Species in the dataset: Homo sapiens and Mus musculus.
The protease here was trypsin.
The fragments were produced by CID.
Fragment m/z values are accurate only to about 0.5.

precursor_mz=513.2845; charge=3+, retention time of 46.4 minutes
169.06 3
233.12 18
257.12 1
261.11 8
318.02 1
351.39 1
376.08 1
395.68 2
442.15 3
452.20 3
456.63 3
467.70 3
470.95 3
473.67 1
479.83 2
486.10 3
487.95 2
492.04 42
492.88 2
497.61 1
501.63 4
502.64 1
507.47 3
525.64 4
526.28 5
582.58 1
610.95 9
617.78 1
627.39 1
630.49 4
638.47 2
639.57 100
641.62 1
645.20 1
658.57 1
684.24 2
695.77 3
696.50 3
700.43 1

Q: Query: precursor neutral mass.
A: 1536.832 Da, found by subtracting 1.00728 from the m/z and multiplying the difference by 3.

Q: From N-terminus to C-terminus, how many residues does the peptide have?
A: Residues: 11.

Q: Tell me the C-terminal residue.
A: Lysine, symbol K.

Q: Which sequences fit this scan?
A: M(+15.99)IGGLFIYNHK(+229.16)
Assignment confidence: very strong, 99%
Close rivals: none in contention

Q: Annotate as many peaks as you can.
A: a2 at 233.12, b2 at 261.11, y5^2+ at 452.20, parent-H2O^3+ at 507.47, y8^2+ at 610.95, y9^2+ at 639.57

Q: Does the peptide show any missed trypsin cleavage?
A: No.

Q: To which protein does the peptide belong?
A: AP-2 complex subunit mu (AP2M1, Q96CW1, Homo sapiens), residues 1 to 11; number of other genes with the same peptide: 1.

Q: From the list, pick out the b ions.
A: b2.